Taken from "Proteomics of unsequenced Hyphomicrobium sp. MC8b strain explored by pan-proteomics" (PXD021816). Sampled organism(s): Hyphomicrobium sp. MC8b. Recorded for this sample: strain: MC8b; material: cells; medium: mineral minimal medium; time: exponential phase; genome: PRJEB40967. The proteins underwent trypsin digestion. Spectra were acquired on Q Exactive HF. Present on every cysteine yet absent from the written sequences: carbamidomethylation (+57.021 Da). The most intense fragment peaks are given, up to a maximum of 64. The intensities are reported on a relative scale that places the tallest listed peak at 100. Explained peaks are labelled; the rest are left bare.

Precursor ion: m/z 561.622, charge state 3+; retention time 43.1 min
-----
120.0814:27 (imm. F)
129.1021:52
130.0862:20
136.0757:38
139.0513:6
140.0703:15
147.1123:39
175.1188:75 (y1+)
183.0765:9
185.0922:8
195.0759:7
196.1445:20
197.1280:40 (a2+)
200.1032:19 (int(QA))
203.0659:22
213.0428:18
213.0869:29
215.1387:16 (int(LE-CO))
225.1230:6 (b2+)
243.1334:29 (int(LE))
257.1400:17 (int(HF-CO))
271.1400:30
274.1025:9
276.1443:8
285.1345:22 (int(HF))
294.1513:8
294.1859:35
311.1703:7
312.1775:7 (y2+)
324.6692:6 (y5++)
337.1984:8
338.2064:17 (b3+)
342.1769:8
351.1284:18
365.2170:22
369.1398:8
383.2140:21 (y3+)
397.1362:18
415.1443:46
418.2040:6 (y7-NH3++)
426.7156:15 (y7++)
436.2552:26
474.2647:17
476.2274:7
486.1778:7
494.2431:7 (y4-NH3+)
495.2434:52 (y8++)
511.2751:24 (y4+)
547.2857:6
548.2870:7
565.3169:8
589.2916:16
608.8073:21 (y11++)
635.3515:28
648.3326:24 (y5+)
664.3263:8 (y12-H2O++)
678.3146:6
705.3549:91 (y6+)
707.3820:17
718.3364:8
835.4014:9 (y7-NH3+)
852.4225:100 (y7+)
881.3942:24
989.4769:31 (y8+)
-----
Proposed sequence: (pyro)-QLLEAGVHFGHQAHR
Conf.: 99%
PTMs: cyclisation to pyroglutamate on the N-terminus
Elemental formula: C75H111N25O20
Matched intensity: 50%
Stretches of unproven order: Q1-L2, A5-V7
Likely interfering peptide: QLYEDALDR, 2+, precursor 561.78. Ions: 474.2647 [y4+], 589.2916 [y5+], 718.3364 [y6+], 881.3942 [y7+]